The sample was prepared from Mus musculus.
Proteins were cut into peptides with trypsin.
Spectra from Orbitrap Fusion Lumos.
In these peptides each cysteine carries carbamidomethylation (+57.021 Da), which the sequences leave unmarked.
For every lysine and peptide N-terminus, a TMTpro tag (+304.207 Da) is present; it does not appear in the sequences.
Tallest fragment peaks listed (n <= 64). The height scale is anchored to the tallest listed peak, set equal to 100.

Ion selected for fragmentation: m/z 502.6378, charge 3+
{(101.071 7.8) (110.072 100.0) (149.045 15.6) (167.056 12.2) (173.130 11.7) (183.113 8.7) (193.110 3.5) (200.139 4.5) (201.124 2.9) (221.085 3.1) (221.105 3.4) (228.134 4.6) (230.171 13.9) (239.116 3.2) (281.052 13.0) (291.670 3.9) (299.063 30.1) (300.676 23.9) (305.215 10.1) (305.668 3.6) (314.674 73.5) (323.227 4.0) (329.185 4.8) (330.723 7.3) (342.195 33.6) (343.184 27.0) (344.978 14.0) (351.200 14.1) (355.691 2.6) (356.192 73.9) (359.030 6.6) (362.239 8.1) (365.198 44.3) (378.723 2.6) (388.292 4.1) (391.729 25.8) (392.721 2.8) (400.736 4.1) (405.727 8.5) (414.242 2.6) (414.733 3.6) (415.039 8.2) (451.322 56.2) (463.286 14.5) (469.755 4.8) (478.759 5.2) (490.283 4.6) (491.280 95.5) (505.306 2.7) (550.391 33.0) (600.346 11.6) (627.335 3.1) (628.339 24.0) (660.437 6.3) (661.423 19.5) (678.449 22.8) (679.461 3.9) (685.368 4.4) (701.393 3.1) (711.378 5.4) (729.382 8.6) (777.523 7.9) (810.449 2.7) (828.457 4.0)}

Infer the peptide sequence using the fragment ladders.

Neutral precursor mass: 1504.892 Da, from m/z 502.6378 at charge 3+.

y series, read from the C-terminus, starting from water plus a proton (19.018):
y1 451.322: +432.304 = K(+304.21)
y2 550.391: +99.069 = V
y3 678.449: +128.058 = Q
y4 777.523: +99.074 = V
What is left from the last y ion to MH+: 728.38 = an unresolved gap

Start at 1.007 (a proton) and follow the b series from the N-terminus:
b1 362.239: +361.232 = G with the terminal +304.21
b2 491.280: +129.041 = E
b3 628.339: +137.059 = H
b4 729.382: +101.043 = T
b5 828.457: +99.075 = V
Step from the last b ion to MH+ less water: 659.43 = an unresolved gap

Record: peptide GEHTVQVK, matched; mass 1504.886 Da, calculated.

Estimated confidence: firm, 99%
Ions assigned:
Imm-Q: 101.071
Imm-H: 110.072
TV-CO internal: 173.130
TV-H2O internal: 183.113
VQ-CO internal: 200.139
TV internal: 201.124
HT-H2O internal: 221.105
VQ internal: 228.134
HT internal: 239.116
intact tag: 305.215
b3-H2O++: 305.668
b3++: 314.674
TVQ internal: 329.185
b4-H2O++: 356.192
b1+: 362.239
b4++: 365.198
b5-H2O++: 405.727
b5++: 414.733
y1+: 451.322
a2+: 463.286
b6-H2O++: 469.755
b6++: 478.759
b2+: 491.280
y2+: 550.391
a3+: 600.346
b3+: 628.339
y3-H2O+: 660.437
y3-NH3+: 661.423
y3+: 678.449
a4+: 701.393
b4-H2O+: 711.378
b4+: 729.382
y4+: 777.523
b5-H2O+: 810.449
b5+: 828.457